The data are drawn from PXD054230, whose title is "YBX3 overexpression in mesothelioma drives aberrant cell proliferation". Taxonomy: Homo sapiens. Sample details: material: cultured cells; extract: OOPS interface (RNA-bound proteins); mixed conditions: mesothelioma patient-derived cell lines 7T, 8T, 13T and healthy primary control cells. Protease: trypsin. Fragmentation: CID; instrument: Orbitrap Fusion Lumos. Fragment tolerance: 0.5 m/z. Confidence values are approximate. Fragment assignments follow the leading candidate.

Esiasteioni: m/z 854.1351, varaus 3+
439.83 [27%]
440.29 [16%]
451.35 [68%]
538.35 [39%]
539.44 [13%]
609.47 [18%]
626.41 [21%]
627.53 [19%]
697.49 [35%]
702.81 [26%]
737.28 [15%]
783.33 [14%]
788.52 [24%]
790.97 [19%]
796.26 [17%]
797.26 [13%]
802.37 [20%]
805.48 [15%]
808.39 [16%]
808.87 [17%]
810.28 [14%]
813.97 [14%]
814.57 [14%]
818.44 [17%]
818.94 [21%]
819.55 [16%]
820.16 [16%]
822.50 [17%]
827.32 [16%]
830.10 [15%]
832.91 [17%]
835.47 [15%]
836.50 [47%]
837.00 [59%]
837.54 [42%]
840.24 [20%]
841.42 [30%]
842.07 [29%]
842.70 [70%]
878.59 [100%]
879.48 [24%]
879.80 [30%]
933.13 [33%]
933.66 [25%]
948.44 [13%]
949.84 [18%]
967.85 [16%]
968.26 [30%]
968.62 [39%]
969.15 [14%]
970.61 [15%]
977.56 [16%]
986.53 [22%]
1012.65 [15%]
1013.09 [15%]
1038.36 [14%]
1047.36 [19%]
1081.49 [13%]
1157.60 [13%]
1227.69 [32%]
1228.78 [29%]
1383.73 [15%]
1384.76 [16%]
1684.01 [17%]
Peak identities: 439.83 [y6^2], 451.35 [y1], 538.35 [y2], 539.44 [y2 isotope], 609.47 [y3], 626.41 [b6], 697.49 [b7], 842.07 [b17^2], 878.59 [y6], 879.48 [y6 isotope], 968.26 [y17^2], 977.56 [y7], 986.53 [b9], 1081.49 [y19^2], 1227.69 [b12], 1228.78 [b12 isotope], 1383.73 [b14]
ID: (+42.01)-AQASLLAC(+57.02)EGLAGVSLVPTAASK(+304.21)
Confidence in the match: confident
Elemental formula: C105[13C]7H191N27[15N]2O36S; Bonds covered: 11 of 22; Protein match: Zinc finger protein 740 (ZNF740, Q8NDX6); Species: Homo sapiens; Stretches of unproven order: A1-S4, C8-E9, G10-A12, G13-V14, S15-L16, P18-A20